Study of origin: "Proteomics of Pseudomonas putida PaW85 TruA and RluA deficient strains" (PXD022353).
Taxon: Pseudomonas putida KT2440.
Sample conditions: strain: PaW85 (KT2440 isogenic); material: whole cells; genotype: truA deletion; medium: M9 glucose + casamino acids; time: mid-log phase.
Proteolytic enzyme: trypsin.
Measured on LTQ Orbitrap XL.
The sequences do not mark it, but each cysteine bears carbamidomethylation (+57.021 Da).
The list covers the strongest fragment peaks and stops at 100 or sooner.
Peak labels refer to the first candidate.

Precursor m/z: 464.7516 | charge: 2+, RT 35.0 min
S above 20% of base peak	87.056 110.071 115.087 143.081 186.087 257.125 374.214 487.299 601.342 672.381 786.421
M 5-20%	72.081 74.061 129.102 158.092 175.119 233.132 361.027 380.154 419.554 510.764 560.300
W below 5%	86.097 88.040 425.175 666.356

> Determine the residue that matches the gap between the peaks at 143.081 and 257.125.
A residue mass of 114.043, that of asparagine (N), matches the observed gap of 114.044.

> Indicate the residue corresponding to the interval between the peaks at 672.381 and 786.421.
Delta = 114.040; match: asparagine (N) (residue mass 114.043).

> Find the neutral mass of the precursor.
927.489 Da, which is the difference m/z − 1.00728 multiplied by 2.

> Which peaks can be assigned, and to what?
175.12 -> y1, 374.21 -> y4, 487.30 -> y5, 601.34 -> y6, 672.38 -> y7, 786.42 -> y8, 143.08 -> b2, 257.13 -> b3, 158.09 -> y1-NH3, 425.18 -> b5-NH3, 115.09 -> a2, 186.09 -> int(AN), 86.10 -> imm(L/I), 87.06 -> imm(N)

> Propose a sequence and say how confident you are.
- AANANIGAAR (confident)